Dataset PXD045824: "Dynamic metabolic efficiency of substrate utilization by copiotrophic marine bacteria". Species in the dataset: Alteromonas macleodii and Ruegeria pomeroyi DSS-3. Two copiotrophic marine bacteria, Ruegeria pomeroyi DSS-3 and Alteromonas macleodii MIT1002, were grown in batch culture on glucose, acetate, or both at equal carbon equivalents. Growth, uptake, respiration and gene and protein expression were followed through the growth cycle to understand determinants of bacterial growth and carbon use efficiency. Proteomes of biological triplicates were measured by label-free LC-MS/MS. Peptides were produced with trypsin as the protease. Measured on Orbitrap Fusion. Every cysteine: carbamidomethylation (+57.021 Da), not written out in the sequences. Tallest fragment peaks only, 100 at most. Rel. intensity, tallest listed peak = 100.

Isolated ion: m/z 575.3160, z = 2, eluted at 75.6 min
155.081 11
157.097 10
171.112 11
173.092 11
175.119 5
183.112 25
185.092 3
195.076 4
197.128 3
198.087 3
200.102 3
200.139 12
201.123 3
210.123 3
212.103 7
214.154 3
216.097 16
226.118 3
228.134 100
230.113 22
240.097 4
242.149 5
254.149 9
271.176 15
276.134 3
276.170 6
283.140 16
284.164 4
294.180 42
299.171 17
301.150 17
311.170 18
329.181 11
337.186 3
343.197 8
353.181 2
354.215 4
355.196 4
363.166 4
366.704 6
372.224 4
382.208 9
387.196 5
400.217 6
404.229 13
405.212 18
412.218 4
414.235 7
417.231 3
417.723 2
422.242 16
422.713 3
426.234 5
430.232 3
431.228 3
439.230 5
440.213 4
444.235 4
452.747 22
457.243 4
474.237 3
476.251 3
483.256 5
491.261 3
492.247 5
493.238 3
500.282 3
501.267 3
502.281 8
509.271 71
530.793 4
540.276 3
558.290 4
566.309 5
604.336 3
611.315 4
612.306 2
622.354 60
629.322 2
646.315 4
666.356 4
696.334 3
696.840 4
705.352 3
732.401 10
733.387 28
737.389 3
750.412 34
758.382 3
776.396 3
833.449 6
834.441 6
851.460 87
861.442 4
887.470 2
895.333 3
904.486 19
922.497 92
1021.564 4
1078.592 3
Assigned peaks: 155.081 is int(AT-H2O) | 157.097 is int(GV) | 171.112 is int(VA) | 173.092 is int(AT) | 183.112 is int(LS-H2O) | 198.087 is int(SQ-H2O) | 200.139 is a3+ | 201.123 is int(LS) | 210.123 is b3-H2O+ | 212.103 is int(TQ-H2O) | 214.154 is int(QL-CO) | 216.097 is int(SQ) | 228.134 is b3+ | 230.113 is int(TQ) | 242.149 is int(QL) | 271.176 is a4+ | 276.134 is int(QF) | 276.170 is y2-H2O+ | 283.140 is int(ATQ-H2O) | 294.180 is y2+ | 299.171 is b4+ | 301.150 is int(ATQ) | 311.170 is int(QLS-H2O) | 329.181 is int(QLS) | 343.197 is int(TQL) | 363.166 is int(SQF) | 366.704 is y6-H2O++ | 372.224 is a5+ | 382.208 is b5-H2O+ | 400.217 is b5+ | 404.229 is y3-H2O+ | 405.212 is y3-NH3+ | 414.235 is int(ATQL) | 417.231 is y7-H2O++ | 417.723 is y7-NH3++ | 422.242 is y3+ | 426.234 is y7++ | 430.232 is int(TQLS) | 452.747 is y8-H2O++ | 476.251 is int(LSQF) | 491.261 is y4-H2O+ | 492.247 is y4-NH3+ | 502.281 is y9-H2O++ | 509.271 is y4+ | 530.793 is y10-H2O++ | 566.309 is precursor-H2O++ | 622.354 is y5+ | 732.401 is y6-H2O+ | 733.387 is y6-NH3+ | 750.412 is y6+ | 833.449 is y7-H2O+ | 834.441 is y7-NH3+ | 851.460 is y7+ | 904.486 is y8-H2O+ | 922.497 is y8+ | 1021.564 is y9+ | 1078.592 is y10+
Top candidate: AGVATQLSQFK
Match probability: 99%
Alternative assignments: -
PTMs: none
Elemental formula: C51H84N14O16
Theoretical neutral mass: 1148.6190 Da
Error: -1.3 ppm
Backbone bonds with an ion: 9 of 10
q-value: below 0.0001
Organism: Ruegeria pomeroyi
Measured neutral mass: 1148.617 Da
Residues whose order the peaks leave open: F10-K11